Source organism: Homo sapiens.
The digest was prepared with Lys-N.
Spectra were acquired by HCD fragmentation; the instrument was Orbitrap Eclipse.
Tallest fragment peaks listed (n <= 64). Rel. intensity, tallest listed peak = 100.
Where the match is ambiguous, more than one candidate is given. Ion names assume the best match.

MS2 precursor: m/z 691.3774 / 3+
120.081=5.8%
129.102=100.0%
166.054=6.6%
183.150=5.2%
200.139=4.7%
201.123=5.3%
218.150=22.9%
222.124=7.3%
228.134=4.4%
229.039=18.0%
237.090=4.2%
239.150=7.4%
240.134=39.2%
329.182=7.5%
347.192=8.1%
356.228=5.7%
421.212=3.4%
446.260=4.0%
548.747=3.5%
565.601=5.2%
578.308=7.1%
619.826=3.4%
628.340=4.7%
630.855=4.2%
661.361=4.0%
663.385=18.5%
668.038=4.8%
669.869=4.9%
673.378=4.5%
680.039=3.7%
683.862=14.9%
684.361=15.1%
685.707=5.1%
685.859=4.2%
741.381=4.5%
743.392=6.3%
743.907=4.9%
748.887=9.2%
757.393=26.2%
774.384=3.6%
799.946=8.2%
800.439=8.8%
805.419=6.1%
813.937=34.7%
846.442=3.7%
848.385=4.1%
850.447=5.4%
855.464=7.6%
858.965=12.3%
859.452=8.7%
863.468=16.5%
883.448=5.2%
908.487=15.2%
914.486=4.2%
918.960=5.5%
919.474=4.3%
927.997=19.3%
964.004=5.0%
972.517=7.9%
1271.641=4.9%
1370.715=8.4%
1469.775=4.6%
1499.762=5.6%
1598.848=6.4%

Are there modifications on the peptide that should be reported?
No, none.

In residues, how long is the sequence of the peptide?
18 residues in total.

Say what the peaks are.
218.150: y2; 347.192: y3; 446.260: y4; 630.855: y11++; 908.487: y16++; 972.517: y17++; 356.228: b3; 619.826: b11++; 683.862: b12++; 757.393: b13++; 813.937: b14++; 863.468: b15++; 927.997: b16++; 200.139: y2-H2O; 201.123: y2-NH3; 329.182: y3-H2O; 850.447: y15-NH3++; 964.004: y17-NH3++; 239.150: b2-H2O; 240.134: b2-NH3; 120.081: b2-H2O++; 748.887: b13-NH3++; 805.419: b14-NH3++; 919.474: b16-NH3++; 685.707: precursor-NH3+++; 228.134: int QV; 684.361: b12++ isotope

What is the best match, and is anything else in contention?
KQVAQQEAQRAQFLVEKA
Conf.: secure

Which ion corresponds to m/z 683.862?
The signal at m/z 683.862 corresponds to b12++, namely the first 12 residues (KQVAQQEAQRAQ), charge 2+.

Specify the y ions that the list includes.
y2, y3, y4, y11, y16 and y17.